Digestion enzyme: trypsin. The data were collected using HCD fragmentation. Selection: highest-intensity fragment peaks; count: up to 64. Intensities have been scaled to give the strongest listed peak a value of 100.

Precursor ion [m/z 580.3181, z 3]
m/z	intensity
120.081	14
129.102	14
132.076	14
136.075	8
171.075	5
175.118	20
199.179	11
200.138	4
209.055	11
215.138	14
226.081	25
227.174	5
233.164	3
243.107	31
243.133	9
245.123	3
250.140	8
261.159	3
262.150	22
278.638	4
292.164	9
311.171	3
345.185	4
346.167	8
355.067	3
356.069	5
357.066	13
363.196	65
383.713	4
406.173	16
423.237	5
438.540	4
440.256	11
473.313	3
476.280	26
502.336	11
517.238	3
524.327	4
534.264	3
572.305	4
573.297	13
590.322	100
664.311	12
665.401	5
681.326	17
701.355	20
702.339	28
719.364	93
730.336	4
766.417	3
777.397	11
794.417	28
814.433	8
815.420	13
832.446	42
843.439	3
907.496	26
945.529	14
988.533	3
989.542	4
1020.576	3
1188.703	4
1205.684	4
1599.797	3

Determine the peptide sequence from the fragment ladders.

With m/z 580.3181 and charge 3+, the precursor has a neutral mass of 1737.932 Da.

y series | from C-terminus | start H2O + H+ (19.018):
y1 175.118: +156.100 = R
y2 262.150: +87.032 = S
y3 363.196: +101.046 = T
y4 476.280: +113.084 = L/I
y5 590.322: +114.042 = N
y6 719.364: +129.042 = E
y7 832.446: +113.082 = L/I
y8 945.529: +113.083 = L/I
y10 1205.684: +260.155 = a gap that could be F + L/I
Spacing between the final y ion and MH+: 533.26 = an unassigned stretch

Stepping through the b ions from the N-terminus, beginning from a proton (1.007):
b2 243.107: +242.100 = a gap that could be N + Q
b3 406.173: +163.066 = Y
b4 534.264: +128.091 = K
b5 681.326: +147.062 = F
b6 794.417: +113.091 = L/I
b7 907.496: +113.079 = L/I
b8 1020.576: +113.080 = L/I

Result: [242.100]YKFLLLENLTSR, incomplete where a mass is shown. L is written for L/I.

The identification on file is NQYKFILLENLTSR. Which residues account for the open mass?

Gap 242.100 -> NQ (242.102)
The peptide's calculated mass is 1737.941 Da.

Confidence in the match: confident
Peak labels: 120.081 [imm(F)], 136.075 [imm(Y)], 175.118 [y1], 199.179 [IL-CO internal], 215.138 [LT internal], 226.081 [b2-NH3], 227.174 [IL internal], 233.164 [FI-CO internal], 243.107 [b2], 243.133 [LE internal], 245.123 [y2-NH3], 261.159 [FI internal], 262.150 [y2], 292.164 [YK internal], 345.185 [y3-H2O], 346.167 [y3-NH3], 363.196 [y3], 406.173 [b3], 476.280 [y4], 502.336 [KFIL internal], 517.238 [b4-NH3], 534.264 [b4], 573.297 [y5-NH3], 590.322 [y5], 664.311 [b5-NH3], 681.326 [b5], 701.355 [y6-H2O], 702.339 [y6-NH3], 719.364 [y6], 766.417 [a6], 794.417 [b6], 814.433 [y7-H2O], 815.420 [y7-NH3], 832.446 [y7], 907.496 [b7], 945.529 [y8], 1020.576 [b8], 1205.684 [y10]